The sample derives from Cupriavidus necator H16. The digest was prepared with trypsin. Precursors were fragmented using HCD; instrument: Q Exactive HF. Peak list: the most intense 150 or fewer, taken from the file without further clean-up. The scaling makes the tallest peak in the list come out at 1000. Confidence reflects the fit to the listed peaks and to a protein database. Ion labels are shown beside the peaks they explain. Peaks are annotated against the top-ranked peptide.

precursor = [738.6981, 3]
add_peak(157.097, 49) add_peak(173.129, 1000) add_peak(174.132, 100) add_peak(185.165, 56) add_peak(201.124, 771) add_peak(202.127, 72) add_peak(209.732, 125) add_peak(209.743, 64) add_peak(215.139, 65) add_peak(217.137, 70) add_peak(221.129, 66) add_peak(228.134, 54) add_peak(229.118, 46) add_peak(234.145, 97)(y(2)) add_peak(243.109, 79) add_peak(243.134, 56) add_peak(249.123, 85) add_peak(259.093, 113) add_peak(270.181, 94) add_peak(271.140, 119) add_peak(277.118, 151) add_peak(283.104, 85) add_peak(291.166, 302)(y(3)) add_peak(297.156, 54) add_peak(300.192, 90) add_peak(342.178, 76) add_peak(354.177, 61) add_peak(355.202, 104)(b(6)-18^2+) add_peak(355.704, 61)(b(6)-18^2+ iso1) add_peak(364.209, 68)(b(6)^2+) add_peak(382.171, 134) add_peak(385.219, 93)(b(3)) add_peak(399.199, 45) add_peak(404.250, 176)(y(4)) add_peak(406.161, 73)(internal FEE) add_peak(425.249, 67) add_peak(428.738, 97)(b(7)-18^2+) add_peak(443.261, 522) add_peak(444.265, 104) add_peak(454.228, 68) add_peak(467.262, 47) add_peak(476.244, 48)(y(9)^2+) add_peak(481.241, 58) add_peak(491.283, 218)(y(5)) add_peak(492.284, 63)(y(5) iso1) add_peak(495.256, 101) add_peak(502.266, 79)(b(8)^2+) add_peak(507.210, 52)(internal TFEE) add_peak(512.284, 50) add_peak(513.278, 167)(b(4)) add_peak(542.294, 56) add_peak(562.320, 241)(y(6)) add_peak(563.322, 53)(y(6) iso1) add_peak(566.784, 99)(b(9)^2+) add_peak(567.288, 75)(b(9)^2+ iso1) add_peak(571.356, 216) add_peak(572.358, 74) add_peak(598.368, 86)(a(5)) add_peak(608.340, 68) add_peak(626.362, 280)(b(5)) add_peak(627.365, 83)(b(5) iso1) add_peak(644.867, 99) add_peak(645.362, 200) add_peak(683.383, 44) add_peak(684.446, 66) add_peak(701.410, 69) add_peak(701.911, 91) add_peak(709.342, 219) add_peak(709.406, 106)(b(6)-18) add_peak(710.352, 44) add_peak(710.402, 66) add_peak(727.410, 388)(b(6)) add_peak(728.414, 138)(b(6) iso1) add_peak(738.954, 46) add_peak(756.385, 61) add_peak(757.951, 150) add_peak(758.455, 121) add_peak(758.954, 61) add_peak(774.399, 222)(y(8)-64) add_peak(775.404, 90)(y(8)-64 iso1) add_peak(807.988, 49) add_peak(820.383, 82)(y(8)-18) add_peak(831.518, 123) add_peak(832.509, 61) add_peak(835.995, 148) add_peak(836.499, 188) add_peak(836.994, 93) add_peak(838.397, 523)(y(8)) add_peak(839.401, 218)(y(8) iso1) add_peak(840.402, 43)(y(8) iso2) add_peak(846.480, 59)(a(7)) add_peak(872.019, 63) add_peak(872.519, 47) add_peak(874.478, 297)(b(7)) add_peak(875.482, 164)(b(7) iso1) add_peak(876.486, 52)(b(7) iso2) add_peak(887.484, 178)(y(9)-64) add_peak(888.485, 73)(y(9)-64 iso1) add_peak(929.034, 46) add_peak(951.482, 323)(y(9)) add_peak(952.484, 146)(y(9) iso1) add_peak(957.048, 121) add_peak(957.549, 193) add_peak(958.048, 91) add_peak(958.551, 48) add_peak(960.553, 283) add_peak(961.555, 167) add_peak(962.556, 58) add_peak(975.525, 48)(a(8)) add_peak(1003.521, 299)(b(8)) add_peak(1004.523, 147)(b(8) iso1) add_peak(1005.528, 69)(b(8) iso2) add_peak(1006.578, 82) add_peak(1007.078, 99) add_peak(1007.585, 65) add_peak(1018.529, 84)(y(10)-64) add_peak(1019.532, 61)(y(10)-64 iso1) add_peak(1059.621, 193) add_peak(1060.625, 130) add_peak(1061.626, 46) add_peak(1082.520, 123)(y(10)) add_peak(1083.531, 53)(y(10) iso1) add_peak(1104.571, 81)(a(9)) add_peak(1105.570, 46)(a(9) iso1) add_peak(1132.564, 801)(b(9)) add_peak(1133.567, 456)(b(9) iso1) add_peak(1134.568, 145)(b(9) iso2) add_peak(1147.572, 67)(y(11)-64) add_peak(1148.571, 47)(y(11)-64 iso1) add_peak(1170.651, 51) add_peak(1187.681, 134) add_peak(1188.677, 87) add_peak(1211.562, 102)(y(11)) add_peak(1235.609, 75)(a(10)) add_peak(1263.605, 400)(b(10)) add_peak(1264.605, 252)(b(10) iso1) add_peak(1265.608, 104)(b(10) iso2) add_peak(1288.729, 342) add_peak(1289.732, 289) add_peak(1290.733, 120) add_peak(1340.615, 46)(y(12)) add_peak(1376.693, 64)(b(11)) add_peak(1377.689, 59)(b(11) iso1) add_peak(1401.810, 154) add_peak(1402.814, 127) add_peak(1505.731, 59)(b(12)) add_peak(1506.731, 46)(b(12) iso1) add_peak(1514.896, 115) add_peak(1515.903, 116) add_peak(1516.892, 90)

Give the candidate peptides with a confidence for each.
RLDQITFEEMLEM(ox)ASLGSK [99%]
Probable co-eluting peptide: SLVGNAGVLLTQVEFLKPGAAK [z=3] - b(2) 201.124, b(3) 300.192, y(5) 443.261, b(6) 542.294, y(6) 571.356, y(9) 960.553, y(10) 1059.621, y(11) 1187.681, y(12) 1288.729, y(13) 1401.810, y(14) 1514.896